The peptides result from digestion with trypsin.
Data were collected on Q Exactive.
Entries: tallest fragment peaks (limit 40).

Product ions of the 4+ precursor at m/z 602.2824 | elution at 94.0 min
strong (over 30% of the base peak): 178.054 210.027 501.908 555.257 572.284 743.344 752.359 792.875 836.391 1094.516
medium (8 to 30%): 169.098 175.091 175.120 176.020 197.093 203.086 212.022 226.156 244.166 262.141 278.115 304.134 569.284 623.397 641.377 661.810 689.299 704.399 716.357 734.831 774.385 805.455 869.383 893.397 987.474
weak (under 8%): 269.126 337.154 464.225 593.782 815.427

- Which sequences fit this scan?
  #1 KASGNNYSVYNNPKFEEAMDK (prob. 0.99)

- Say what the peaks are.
  175.091 → internal AM-CO
197.093 → y3²⁺
203.086 → internal AM
226.156 → internal PK
262.141 → y2
278.115 → internal NY
464.225 → y4
555.257 → b6-NH3
572.284 → b6
661.810 → y11²⁺
734.831 → y12-NH3²⁺
743.344 → y12²⁺
792.875 → y13²⁺
836.391 → y14²⁺
869.383 → y7
1094.516 → y9

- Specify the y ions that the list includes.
  y2, y3, y4, y7, y9, y11, y12, y13 and y14.

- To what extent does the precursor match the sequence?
  We calculate m/z 602.2812, so the error is +2.0 ppm.

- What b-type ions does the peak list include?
  b6.

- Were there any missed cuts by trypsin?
  2 skipped, after K1 and K14.